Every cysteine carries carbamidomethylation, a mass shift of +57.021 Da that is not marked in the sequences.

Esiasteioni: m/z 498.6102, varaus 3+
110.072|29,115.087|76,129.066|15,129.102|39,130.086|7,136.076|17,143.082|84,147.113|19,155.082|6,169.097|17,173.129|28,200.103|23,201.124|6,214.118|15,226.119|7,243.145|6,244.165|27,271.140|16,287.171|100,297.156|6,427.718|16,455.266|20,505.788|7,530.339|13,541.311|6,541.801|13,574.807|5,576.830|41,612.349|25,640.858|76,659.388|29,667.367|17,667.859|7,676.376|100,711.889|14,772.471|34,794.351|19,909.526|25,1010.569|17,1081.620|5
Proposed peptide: AAAGAAATHLEVARGK
Confidence: confident
Close rivals: -
Molecular formula: C63H108N22O20
Explained intensity: 74%
Backbone bonds with an ion: 12 of 15
Taxon: Homo sapiens
Residues whose order the peaks leave open: V12-G15
Ion assignments: 147.113 [y1], 530.339 [y5], 659.388 [y6], 772.471 [y7], 909.526 [y8], 455.266 [y8(2+)], 1010.569 [y9], 505.788 [y9(2+)], 1081.620 [y10], 541.311 [y10(2+)], 576.830 [y11(2+)], 612.349 [y12(2+)], 640.858 [y13(2+)], 676.376 [y14(2+)], 711.889 [y15(2+)], 143.082 [b2], 214.118 [b3], 271.140 [b4], 129.102 [y1-18], 130.086 [y1-17], 667.367 [y14-18(2+)], 667.859 [y14-17(2+)], 115.087 [a2], 243.145 [a4], 129.066 [AG internal], 200.103 [AAG internal], 110.072 [immonium H]

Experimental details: Biological source: Homo sapiens. Conditions of this sample: strain: U2OS; treatment: hydroxyurea; time: 2 h; extract: His10-SUMO-2 conjugate purification (denaturing). The peptides result from digestion with trypsin. The peptide ions were fragmented by HCD.